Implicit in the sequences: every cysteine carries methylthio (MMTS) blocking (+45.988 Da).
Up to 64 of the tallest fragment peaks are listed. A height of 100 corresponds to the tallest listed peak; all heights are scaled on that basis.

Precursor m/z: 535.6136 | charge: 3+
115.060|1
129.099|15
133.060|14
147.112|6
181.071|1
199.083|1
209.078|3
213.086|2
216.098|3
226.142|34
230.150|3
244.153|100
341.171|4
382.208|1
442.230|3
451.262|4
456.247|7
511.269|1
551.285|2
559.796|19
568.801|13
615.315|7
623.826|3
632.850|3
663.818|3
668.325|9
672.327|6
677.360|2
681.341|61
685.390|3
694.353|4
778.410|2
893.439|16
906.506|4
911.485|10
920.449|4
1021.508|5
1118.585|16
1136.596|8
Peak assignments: 147.112 y1 +K; 456.247 y4 +PDP; 685.390 y6 +TK; 911.485 y8 +PE; 1136.596 y10 +PQ; 568.801 y10++; 632.850 y11++ +K; 694.353 b6; 920.449 b8 +PE; 623.826 b11++ +TKP; 681.341 b12++ +D; 511.269 y9-H2O++; 1118.585 y10-H2O; 559.796 y10-H2O++; 615.315 b11-NH3++; 216.098 a2; 213.086 int. PD; 230.150 int. TK; 442.230 int. TKPD; 668.325 int. PETKPD; 677.360 int. PKPQPE
Putative IDs:
* DQPKPQPETKPDPK: near certain, 98%
Elemental formula: C70H113N19O24; Calculated monoisotopic mass: 1603.8206 Da; Error: -1.0 ppm; From protein: Uncharacterized protein (POCTA_138.1.T0090058, A0A8S1SCR8); Observed mass: 1603.819 Da; Order taken from the database: D1-P3, P5-Q6, P7-E8, T9-K10

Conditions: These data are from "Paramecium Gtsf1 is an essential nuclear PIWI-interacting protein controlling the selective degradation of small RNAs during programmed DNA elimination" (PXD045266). Organism(s): Paramecium triaurelia. The sample: strain: 51; material: whole cells; time: about 1.5 h before onset of autogamy; extract: anti-FLAG immunoprecipitation. Protease: trypsin. The experiment used LTQ Orbitrap Elite as its mass spectrometer.